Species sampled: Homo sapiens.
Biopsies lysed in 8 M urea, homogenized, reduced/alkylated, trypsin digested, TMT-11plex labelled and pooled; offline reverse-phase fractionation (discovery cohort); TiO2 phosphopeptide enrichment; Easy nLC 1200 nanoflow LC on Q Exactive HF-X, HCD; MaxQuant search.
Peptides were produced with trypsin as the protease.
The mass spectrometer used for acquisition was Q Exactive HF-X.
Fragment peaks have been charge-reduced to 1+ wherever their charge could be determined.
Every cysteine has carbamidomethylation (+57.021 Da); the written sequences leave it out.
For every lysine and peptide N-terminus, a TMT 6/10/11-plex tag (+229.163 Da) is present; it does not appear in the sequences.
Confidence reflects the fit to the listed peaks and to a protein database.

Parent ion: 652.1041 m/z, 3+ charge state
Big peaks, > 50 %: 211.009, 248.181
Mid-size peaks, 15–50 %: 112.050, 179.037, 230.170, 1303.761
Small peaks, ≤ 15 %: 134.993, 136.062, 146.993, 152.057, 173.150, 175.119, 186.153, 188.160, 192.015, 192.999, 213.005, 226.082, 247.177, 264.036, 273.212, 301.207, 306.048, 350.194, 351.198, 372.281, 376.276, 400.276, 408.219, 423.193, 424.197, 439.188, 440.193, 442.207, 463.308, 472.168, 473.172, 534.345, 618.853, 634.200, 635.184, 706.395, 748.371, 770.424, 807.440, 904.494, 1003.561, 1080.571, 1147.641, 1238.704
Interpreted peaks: 376.276: y1+ +K | 301.207: b1+ +A | 273.212: a1+ | 230.170: cleaved tag
Best hit: ALVDKHKVK
Estimated probability: 0.90
Other candidates: none in contention
Chemical formula: C79[13C]16H164N18[15N]4O20; Calculated monoisotopic mass: 1953.2910 Da; Explained intensity: 10%; Backbone bonds with an ion: 2 of 8; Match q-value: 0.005; Taxon: Homo sapiens; Observed mass: 1953.290 Da